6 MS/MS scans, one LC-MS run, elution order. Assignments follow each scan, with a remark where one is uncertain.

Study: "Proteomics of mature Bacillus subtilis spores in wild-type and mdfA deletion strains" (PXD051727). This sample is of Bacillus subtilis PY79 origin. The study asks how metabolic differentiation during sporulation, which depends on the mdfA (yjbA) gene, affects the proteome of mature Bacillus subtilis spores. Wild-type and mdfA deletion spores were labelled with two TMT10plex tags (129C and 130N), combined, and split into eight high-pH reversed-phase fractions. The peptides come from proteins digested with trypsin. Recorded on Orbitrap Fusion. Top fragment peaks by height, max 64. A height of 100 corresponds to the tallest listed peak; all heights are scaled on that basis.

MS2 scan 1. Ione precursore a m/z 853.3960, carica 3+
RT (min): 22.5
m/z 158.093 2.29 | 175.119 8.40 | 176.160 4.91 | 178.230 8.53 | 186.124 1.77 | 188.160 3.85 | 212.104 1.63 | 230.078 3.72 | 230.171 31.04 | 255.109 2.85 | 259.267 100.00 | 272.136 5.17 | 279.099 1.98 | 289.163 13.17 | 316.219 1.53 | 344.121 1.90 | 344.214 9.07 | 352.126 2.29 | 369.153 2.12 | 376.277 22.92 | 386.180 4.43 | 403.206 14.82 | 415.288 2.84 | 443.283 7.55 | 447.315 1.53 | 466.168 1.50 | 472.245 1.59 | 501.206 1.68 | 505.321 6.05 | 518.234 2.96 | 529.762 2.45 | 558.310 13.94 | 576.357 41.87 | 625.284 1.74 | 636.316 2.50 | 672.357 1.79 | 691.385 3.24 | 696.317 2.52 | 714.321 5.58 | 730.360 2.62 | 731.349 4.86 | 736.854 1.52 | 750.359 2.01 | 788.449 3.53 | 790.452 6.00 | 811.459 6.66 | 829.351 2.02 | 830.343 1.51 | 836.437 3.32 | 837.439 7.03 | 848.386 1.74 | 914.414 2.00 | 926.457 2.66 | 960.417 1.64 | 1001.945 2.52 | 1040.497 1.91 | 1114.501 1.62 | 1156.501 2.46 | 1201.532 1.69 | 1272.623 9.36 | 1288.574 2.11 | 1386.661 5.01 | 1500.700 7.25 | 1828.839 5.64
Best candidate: [TMT6plex]-NVN[Deamidated]NRDNVDNNVNDNVN[Deamidated]NNR [fairly high]
Protein: Probable spore germination lipoprotein YhcN (yhcN, P54598); Residues the ladder does not order: R5-D6, N7-D9, N13-D14, N15-V16
Annotated peaks:
* 158.093 = y(1)-17
* 175.119 = y(1)
* 230.171 = cleaved tag
* 272.136 = y(2)-17
* 289.163 = y(2)
* 316.219 = a(1)
* 344.121 = int. DNN
* 344.214 = b(1)
* 386.180 = y(3)-17
* 403.206 = y(3)
* 415.288 = a(2)
* 443.283 = b(2)
* 472.245 = b(6)^2+
* 501.206 = y(4)-17
* 518.234 = y(4)
* 558.310 = b(3)
* 636.316 = b(9)^2+
* 672.357 = b(4)
* 714.321 = y(6)-17
* 731.349 = y(6)
* 750.359 = b(11)^2+
* 829.351 = y(7)-17
* 926.457 = b(6)-17
* 960.417 = y(8)
* 1040.497 = b(7)-17
* 1156.501 = y(10)-17

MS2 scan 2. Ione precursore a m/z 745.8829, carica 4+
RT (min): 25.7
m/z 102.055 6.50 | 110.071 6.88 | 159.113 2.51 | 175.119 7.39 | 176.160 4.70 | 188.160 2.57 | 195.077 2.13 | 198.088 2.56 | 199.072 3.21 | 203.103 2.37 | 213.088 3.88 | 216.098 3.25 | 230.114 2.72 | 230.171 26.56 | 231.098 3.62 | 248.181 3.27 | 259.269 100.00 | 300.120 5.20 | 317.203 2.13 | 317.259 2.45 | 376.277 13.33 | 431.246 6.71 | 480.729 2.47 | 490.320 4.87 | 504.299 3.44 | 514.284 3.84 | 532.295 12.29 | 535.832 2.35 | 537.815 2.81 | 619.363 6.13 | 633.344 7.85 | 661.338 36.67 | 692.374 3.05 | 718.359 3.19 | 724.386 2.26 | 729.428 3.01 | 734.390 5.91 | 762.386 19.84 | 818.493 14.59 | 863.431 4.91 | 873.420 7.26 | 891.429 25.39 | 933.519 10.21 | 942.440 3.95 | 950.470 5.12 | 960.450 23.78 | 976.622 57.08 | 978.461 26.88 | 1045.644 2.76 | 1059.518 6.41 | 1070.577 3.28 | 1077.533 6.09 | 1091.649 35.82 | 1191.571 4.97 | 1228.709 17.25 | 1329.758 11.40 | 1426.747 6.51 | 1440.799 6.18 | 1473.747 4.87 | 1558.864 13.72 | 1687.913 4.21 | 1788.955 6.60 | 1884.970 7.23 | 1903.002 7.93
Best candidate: [TMT6plex]-SNTETESVNTETQTHN[Deamidated]K[TMT6plex]ENK[TMT6plex] isolated at M+1 [fairly high]
Protein: Uncharacterized protein YozQ (yozQ, Q7WY68); Residues the ladder does not order: T12-Q13
Annotated peaks:
* 102.055 = immonium E
* 110.071 = immonium H
* 198.088 = int. NT-18
* 203.103 = int. TE-28
* 213.088 = int. TE-18
* 216.098 = int. NT
* 230.114 = int. TQ
* 230.171 = cleaved tag
* 231.098 = int. TE
* 317.203 = b(1)
* 376.277 = y(1)
* 431.246 = b(2)
* 490.320 = y(2)
* 504.299 = a(3)
* 514.284 = b(3)-18
* 532.295 = b(3)
* 537.815 = y(5)-17^2+
* 619.363 = y(3)
* 633.344 = a(4)
* 661.338 = b(4)
* 734.390 = a(5)
* 762.386 = b(5)
* 863.431 = a(6)
* 873.420 = b(6)-18
* 891.429 = b(6)
* 950.470 = a(7)
* 960.450 = b(7)-18
* 976.622 = y(4)
* 978.461 = b(7)
* 1059.518 = b(8)-18
* 1077.533 = b(8)
* 1091.649 = y(5)
* 1191.571 = b(9)
* 1228.709 = y(6)
* 1329.758 = y(7)
* 1440.799 = y(8)-17
* 1558.864 = y(9)
* 1687.913 = y(10)
* 1788.955 = y(11)
* 1903.002 = y(12)

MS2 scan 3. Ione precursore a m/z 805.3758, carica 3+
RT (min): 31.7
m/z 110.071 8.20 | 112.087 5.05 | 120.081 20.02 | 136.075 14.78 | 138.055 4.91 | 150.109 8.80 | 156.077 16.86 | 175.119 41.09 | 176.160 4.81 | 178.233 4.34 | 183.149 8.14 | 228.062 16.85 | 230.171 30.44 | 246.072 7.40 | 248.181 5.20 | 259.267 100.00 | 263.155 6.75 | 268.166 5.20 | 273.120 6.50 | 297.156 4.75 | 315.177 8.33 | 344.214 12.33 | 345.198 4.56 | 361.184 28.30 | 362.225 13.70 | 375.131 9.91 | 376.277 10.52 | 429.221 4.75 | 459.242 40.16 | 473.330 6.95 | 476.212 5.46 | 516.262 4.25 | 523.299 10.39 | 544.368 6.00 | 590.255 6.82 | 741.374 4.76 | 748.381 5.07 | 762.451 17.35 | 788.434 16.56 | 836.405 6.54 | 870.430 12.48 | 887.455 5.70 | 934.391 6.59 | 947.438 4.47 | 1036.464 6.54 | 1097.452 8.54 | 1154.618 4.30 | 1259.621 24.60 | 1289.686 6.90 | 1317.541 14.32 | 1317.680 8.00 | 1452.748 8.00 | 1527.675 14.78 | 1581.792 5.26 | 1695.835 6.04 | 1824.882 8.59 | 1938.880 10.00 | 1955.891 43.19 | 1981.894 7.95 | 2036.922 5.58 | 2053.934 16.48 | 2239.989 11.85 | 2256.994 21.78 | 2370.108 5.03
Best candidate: [TMT6plex]-NN[Deamidated]GNTRPIGYYTNENDADR [high]
Protein: Sporulation cortex protein CoxA (coxA, P94446); Residues the ladder does not order: N4-R6, P7-I8, A17-D18
Annotated peaks:
* 112.087 = immonium R-17
* 136.075 = immonium Y
* 175.119 = y(1)
* 230.171 = cleaved tag
* 268.166 = int. PIG
* 273.120 = y(2)-17
* 344.214 = b(1)
* 361.184 = y(3)
* 429.221 = int. GNTR
* 459.242 = b(2)
* 476.212 = y(4)
* 516.262 = b(3)
* 590.255 = y(5)
* 870.430 = b(6)-17
* 887.455 = b(6)
* 934.391 = y(8)
* 1097.452 = y(9)
* 1154.618 = b(9)
* 1289.686 = a(10)
* 1317.541 = y(11)
* 1317.680 = b(10)
* 1527.675 = y(13)
* 1581.792 = b(12)
* 1695.835 = b(13)
* 1824.882 = b(14)
* 1955.891 = y(17)
* 2036.922 = b(16)-17
* 2053.934 = b(16)

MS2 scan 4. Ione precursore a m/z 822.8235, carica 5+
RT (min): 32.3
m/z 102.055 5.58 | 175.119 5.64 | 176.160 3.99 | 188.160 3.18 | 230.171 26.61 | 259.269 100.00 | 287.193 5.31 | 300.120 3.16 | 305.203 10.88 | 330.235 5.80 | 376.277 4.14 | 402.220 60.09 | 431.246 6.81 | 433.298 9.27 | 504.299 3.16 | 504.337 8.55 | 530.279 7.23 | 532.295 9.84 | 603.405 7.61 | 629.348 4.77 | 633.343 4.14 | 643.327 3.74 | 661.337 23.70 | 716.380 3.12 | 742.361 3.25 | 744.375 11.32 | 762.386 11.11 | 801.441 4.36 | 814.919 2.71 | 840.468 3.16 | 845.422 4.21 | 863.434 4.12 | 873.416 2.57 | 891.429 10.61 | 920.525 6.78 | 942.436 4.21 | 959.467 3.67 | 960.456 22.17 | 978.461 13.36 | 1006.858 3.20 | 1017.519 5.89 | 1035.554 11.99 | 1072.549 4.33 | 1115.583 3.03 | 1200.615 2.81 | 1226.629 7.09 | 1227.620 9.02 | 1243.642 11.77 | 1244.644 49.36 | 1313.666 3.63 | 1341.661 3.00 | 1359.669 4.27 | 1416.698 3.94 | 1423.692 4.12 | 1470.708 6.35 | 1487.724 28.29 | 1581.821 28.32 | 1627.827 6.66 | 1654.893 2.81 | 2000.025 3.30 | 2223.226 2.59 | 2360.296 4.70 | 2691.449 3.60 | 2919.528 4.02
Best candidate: [TMT6plex]-SNTETESVNTETQTHNK[TMT6plex]ENK[TMT6plex]N[Deamidated]DTTDVAGK[TMT6plex] [very low]; else [TMT6plex]-SNTETESVNTETQTHN[Deamidated]K[TMT6plex]ENK[TMT6plex]NDTTDVAGK[TMT6plex] [very low]; else [TMT6plex]-SNTETESVNTETQTHNK[TMT6plex]EN[Deamidated]K[TMT6plex]NDTTDVAGK[TMT6plex] [very low]; else [TMT6plex]-SNTETESVN[Deamidated]TETQTHNK[TMT6plex]ENK[TMT6plex]NDTTDVAGK[TMT6plex] [very low]
Annotated peaks, taking the likeliest candidate:
* 102.055 = immonium E
* 230.171 = cleaved tag
* 376.277 = y(1)
* 431.246 = b(2)
* 433.298 = y(2)
* 504.299 = a(3)
* 504.337 = y(3)
* 532.295 = b(3)
* 603.405 = y(4)
* 633.343 = a(4)
* 643.327 = b(4)-18
* 661.337 = b(4)
* 716.380 = int. ENK[TMT6plex]N[Deamidated]
* 744.375 = b(5)-18
* 762.386 = b(5)
* 863.434 = a(6)
* 873.416 = b(6)-18
* 891.429 = b(6)
* 920.525 = y(7)
* 960.456 = b(7)-18
* 978.461 = b(7)
* 1035.554 = y(8)
* 2919.528 = y(20)

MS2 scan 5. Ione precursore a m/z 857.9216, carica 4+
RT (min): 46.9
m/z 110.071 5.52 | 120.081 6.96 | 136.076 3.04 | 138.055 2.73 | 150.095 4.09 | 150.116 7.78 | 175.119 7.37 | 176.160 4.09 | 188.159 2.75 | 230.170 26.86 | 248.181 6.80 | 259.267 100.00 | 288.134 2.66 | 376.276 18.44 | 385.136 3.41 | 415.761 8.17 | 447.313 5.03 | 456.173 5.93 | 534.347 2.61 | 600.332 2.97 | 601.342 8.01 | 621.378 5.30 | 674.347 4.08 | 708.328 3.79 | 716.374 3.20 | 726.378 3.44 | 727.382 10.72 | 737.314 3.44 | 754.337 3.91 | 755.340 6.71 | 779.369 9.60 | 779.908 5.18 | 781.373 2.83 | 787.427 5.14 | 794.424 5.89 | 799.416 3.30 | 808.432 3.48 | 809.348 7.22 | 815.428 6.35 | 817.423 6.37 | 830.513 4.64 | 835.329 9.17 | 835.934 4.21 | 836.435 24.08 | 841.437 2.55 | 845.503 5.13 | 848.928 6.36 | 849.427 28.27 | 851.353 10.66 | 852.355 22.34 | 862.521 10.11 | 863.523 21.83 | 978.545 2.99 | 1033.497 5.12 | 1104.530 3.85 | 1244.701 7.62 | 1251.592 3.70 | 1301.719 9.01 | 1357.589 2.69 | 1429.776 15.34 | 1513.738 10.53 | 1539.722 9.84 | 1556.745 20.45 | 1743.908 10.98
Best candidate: [TMT6plex]-K[TMT6plex]QN[Deamidated]QQSAGQQ[Deamidated]GQFGTEFASETDAQQVR [medium]; else [TMT6plex]-K[TMT6plex]QN[Deamidated]QQSAGQ[Deamidated]QGQFGTEFASETDAQQVR [very low]; else [TMT6plex]-K[TMT6plex]Q[Deamidated]NQQSAGQQ[Deamidated]GQFGTEFASETDAQQVR [very low]; else [TMT6plex]-K[TMT6plex]QN[Deamidated]QQSAGQQGQ[Deamidated]FGTEFASETDAQQVR [very low]
Protein: Small, acid-soluble spore protein gamma-type (sspE, P07784)
Annotated peaks, taking the likeliest candidate:
* 120.081 = immonium F
* 175.119 = y(1)
* 230.170 = cleaved tag
* 415.761 = b(3)^2+
* 601.342 = y(5)
* 716.374 = y(6)
* 779.908 = b(10)^2+
* 799.416 = y(7)-18
* 808.432 = b(11)^2+
* 817.423 = y(7)
* 830.513 = b(3)
* 1033.497 = y(9)
* 1104.530 = y(10)
* 1244.701 = b(7)
* 1251.592 = y(11)
* 1301.719 = b(8)
* 1357.589 = y(25)^2+
* 1429.776 = b(9)
* 1743.908 = b(12)

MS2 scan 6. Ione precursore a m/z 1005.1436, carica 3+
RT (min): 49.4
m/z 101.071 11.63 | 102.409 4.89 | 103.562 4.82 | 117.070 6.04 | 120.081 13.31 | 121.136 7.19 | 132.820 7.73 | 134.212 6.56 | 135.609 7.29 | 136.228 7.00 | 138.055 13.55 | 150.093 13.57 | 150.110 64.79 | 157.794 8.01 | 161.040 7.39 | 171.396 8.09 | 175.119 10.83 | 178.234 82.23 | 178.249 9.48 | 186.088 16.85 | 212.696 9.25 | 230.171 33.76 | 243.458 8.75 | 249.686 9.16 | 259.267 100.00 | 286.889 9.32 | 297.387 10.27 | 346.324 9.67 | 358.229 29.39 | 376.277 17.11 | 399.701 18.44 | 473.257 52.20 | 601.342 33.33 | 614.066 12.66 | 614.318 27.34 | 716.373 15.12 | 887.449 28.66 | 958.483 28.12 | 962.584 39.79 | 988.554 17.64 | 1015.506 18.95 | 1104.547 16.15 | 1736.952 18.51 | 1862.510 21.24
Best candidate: [TMT6plex]-QN[Deamidated]QQSAAGQGQFGTEFASETN[Deamidated]AQQVR [fairly high]
Protein: Small, acid-soluble spore protein gamma-type (sspE, P07784); Residues the ladder does not order: Q3-A6, Q9-F16, A17-T20, A22-V25
Annotated peaks:
* 101.071 = immonium Q
* 120.081 = immonium F
* 175.119 = y(1)
* 230.171 = cleaved tag
* 358.229 = b(1)
* 473.257 = b(2)
* 601.342 = y(5)
* 716.373 = y(6)
* 887.449 = b(6)
* 958.483 = b(7)
* 1015.506 = b(8)
* 1104.547 = y(10)